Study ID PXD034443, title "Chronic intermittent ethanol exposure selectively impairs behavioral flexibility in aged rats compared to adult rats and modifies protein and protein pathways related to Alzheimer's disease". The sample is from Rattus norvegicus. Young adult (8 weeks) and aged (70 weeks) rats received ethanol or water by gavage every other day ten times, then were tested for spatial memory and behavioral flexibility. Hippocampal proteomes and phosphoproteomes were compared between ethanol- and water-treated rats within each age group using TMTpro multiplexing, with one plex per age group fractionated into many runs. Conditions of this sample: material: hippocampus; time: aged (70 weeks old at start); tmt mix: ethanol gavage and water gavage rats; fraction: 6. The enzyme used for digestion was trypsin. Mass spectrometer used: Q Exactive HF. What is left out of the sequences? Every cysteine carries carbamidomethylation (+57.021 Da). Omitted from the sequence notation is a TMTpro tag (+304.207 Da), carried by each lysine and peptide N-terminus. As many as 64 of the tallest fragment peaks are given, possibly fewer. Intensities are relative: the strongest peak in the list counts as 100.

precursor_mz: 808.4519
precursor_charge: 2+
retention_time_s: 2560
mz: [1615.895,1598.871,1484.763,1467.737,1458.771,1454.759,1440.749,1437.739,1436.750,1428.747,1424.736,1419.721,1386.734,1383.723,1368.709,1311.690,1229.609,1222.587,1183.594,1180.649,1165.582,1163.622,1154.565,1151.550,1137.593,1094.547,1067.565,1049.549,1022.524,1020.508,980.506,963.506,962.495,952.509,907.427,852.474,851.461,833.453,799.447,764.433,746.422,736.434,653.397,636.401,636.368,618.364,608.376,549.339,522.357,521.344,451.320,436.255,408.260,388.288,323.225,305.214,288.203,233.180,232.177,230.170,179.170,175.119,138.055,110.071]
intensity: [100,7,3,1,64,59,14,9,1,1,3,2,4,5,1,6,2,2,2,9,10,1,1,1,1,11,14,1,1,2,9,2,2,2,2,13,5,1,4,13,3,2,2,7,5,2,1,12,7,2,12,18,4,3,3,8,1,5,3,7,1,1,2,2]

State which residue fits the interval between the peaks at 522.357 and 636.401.
The step is 114.044; asparagine (N) has residue mass 114.043 and matches it.

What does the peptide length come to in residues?
It contains 9 residues.

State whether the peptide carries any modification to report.
No, none.

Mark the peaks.
y(1): 451.320
y(2): 522.357
y(3): 636.401
y(5): 852.474
y(7): 1067.565
y(8): 1180.649
b(1): 436.255
b(2): 549.339
b(3): 636.368
b(4): 764.433
b(5): 851.461
b(6): 980.506
b(7): 1094.547
b(8): 1165.582
y(6)-NH3: 963.506
y(7)-H2O: 1049.549
y(8)-NH3: 1163.622
b(3)-H2O: 618.364
b(4)-H2O: 746.422
b(5)-H2O: 833.453
b(6)-H2O: 962.495
a(1): 408.260
a(2): 521.344
a(3): 608.376
a(4): 736.434
a(6): 952.509
a(8): 1137.593
p-H2O²⁺: 799.447
p: 1615.895
intact tag: 305.214

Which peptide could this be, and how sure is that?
{"MLSQSENAK": 0.99}

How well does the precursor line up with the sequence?
theoretical_mz=808.4521; error=-0.2 ppm.

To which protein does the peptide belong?
Spectrin repeat containing nuclear envelope protein 1 (Syne1, A0ABK0LEP2), residues 625 to 633; number of other genes with the same peptide: 2.

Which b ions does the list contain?
b1, b2, b3, b4, b5, b6, b7 and b8.